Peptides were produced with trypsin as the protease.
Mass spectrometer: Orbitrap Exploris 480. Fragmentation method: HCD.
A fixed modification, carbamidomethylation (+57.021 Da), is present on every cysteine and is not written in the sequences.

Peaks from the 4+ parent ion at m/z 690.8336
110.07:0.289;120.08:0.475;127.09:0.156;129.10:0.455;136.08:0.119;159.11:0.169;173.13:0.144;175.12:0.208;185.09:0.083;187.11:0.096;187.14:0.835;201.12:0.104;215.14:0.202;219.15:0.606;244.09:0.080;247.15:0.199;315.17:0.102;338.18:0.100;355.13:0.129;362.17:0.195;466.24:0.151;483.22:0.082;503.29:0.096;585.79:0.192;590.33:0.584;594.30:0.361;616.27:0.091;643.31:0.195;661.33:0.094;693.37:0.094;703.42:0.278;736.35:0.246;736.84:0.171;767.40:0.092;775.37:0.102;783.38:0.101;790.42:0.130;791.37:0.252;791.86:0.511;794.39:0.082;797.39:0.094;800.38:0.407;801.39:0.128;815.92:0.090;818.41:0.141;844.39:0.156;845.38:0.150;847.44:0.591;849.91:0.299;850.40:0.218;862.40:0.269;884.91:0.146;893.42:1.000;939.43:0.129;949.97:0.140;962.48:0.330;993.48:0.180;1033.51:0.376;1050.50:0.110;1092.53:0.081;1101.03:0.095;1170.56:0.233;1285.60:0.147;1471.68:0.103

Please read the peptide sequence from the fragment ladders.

With a charge of 4+, the precursor at m/z 690.8336 amounts to 2759.305 Da as a neutral molecule.

Stepping through the y ions from the C-terminus, beginning from water plus a proton (19.018):
y1 175.12: +156.10 = R
y2 338.18: +163.06 = Y
y3 466.24: +128.06 = Q
y4 594.30: +128.06 = Q
y5 693.37: +99.07 = V
y6 790.42: +97.05 = P
y7 847.44: +57.02 = G
y8 962.48: +115.04 = D
y9 1033.51: +71.03 = A
y10 1170.56: +137.05 = H
y11 1285.60: +115.04 = D
y12 1471.68: +186.08 = W
Delta mass, final y ion to intact peptide (MH+): 1288.63 = an unassigned stretch

b series, N-terminal residue first, counted from a proton (1.007):
b2 247.15: +246.14 = a gap, perhaps F + V
b3 362.17: +115.02 = D
b? 661.33: +299.16 = a gap, perhaps L/I + W
b? 775.37: +114.04 = N
b? 862.40: +87.03 = S

Across the two ladders, b 862.40 to the complement of y 1471.68: 427.24 = an unassigned stretch

Combined: {246.14}D{299.16}NS{427.24}WDHADGPVQQYR. These steps give only the mass of each gap.

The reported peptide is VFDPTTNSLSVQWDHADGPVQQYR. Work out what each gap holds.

- VF: calculated 246.137, observed 246.14
- PTT: calculated 299.148, observed 299.16
- LSVQ: calculated 427.243, observed 427.24
The whole peptide comes to 2759.294 Da, against 2759.305 measured.

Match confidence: near certain
Peak labels: 110.07 -> immonium H | 120.08 -> immonium F | 136.08 -> immonium Y | 159.11 -> int. SV-CO | 173.13 -> int. SL-CO | 175.12 -> y1 | 187.11 -> int. SV | 201.12 -> int. SL | 219.15 -> a2 | 244.09 -> int. ADG | 247.15 -> b2 | 315.17 -> int. NSL | 338.18 -> y2 | 362.17 -> b3 | 466.24 -> y3 | 585.79 -> y10(2+) | 594.30 -> y4 | 643.31 -> y11(2+) | 661.33 -> b6 | 693.37 -> y5 | 736.35 -> y12(2+) | 775.37 -> b7 | 790.42 -> y6 | 791.37 -> y13-H2O(2+) | 791.86 -> y13-NH3(2+) | 800.38 -> y13(2+) | 844.39 -> b8-H2O | 845.38 -> b8-NH3 | 847.44 -> y7 | 849.91 -> y14(2+) | 862.40 -> b8 | 884.91 -> y15-NH3(2+) | 893.42 -> y15(2+) | 949.97 -> y16(2+) | 962.48 -> y8 | 993.48 -> y17(2+) | 1033.51 -> y9 | 1050.50 -> y18(2+) | 1092.53 -> y19-NH3(2+) | 1101.03 -> y19(2+) | 1170.56 -> y10 | 1285.60 -> y11 | 1471.68 -> y12